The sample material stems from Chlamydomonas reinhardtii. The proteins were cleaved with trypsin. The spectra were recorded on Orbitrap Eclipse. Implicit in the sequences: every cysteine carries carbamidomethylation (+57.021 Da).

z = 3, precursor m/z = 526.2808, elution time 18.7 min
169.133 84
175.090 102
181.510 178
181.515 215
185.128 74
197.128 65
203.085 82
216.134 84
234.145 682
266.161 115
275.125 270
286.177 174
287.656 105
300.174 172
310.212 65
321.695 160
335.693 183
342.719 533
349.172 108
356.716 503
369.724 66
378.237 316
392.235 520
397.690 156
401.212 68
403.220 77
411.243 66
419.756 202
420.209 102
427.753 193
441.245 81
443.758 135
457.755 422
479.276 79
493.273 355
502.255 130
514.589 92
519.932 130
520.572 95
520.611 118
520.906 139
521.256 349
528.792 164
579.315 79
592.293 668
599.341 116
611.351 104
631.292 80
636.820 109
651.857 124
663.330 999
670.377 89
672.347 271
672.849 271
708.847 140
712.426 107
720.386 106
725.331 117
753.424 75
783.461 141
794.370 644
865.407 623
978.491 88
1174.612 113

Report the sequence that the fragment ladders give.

Precursor (3+) at m/z 526.2808: neutral mass 1575.821 Da.

y ladder as read from the C-terminus, with water plus a proton (19.018) as the base:
y2 234.145: +215.127 = a gap (could be K + S, in either order)
y3 349.172: +115.027 = D
y4 420.209: +71.037 = A
y5 521.256: +101.047 = T
y6 592.293: +71.037 = A
y7 663.330: +71.037 = A
y8 794.370: +131.040 = M
y9 865.407: +71.037 = A
y10 978.491: +113.084 = L/I
y12 1174.612: +196.121 = a gap (could be P + V, in either order)
From the end of the y ladder to the whole peptide (MH+): 402.22 = a gap (residues unknown)

b series | from N-terminus | start H+ (1.007):
b2 275.125: +274.118 = a mass that would fit H + H
b3 403.220: +128.095 = K
b5 599.341: +196.121 = a gap (could be P + V, in either order)
b6 712.426: +113.085 = L/I
b7 783.461: +71.035 = A

Reading, N- to C-terminus: (274.118 Da)K(196.121 Da)LAMAATAD(215.127 Da) (unresolved stretches are given as masses). I and L are not distinguished.

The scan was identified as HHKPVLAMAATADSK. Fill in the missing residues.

HH weighs 274.118, for the gap of 274.118.
PV weighs 196.121, for the gap of 196.121.
SK weighs 215.127, for the gap of 215.127.
Its calculated mass is 1575.819 Da, and the precursor gives 1575.821.

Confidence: 99%
Fragment annotation: int PV-CO at 169.133, y3^2 at 175.090, int LA at 185.128, int PV at 197.128, int AM at 203.085, y2-H2O at 216.134, y2 at 234.145, int HK at 266.161, b2 at 275.125, b5^2 at 300.174, int PVL at 310.212, y3 at 349.172, b6^2 at 356.716, b7^2 at 392.235, y8^2 at 397.690, b3 at 403.220, y4 at 420.209, b8^2 at 457.755, b9^2 at 493.273, y5 at 521.256, b10^2 at 528.792, b11^2 at 579.315, y6 at 592.293, b5 at 599.341, y13^2 at 651.857, y7 at 663.330, b13^2 at 672.347, b13^2 isotope at 672.849, b6 at 712.426, y14^2 at 720.386, b7 at 783.461, y8 at 794.370, y9 at 865.407, y10 at 978.491, y12 at 1174.612